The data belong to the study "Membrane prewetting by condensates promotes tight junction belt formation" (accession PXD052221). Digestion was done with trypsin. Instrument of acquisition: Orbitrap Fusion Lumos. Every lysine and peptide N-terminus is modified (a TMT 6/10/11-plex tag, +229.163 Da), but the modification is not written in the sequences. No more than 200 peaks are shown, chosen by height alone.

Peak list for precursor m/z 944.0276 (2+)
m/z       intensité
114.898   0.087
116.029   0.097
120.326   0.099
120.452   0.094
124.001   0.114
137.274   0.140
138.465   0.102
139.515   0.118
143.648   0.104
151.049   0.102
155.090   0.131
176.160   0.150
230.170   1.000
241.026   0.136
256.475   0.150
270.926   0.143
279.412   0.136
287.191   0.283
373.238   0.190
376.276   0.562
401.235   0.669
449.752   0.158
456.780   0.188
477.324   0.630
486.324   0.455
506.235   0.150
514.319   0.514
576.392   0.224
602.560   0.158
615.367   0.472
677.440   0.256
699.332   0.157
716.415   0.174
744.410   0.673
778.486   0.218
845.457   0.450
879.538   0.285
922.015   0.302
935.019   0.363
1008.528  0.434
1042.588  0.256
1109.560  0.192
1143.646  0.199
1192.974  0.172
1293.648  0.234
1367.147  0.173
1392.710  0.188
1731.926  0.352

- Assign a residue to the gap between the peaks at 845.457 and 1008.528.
  The gap amounts to 163.071; the matching residue is tyrosine (Y) at residue mass 163.063.

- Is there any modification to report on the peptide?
  No reportable modification.

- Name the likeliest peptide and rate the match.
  {"GNLTETYTTTVTK": "very strong"}

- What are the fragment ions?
  y1 (376.276), y2 (477.324), y3 (576.392), y4 (677.440), y5 (778.486), y6 (879.538), y8 (1143.646), b1 (287.191), b2 (401.235), b3 (514.319), b4 (615.367), b5 (744.410), b6 (845.457), b7 (1008.528), b8 (1109.560), b10-H2O (1293.648), b11-H2O (1392.710), a2 (373.238), a3 (486.324), a5 (716.415), p-H2O^2 (935.019), whole tag (230.170)

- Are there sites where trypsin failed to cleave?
  The peptide contains none.

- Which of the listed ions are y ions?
  y1, y2, y3, y4, y5, y6 and y8.

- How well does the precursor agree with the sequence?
  Taking 944.0274 as the calculated m/z, the error equals +0.2 ppm.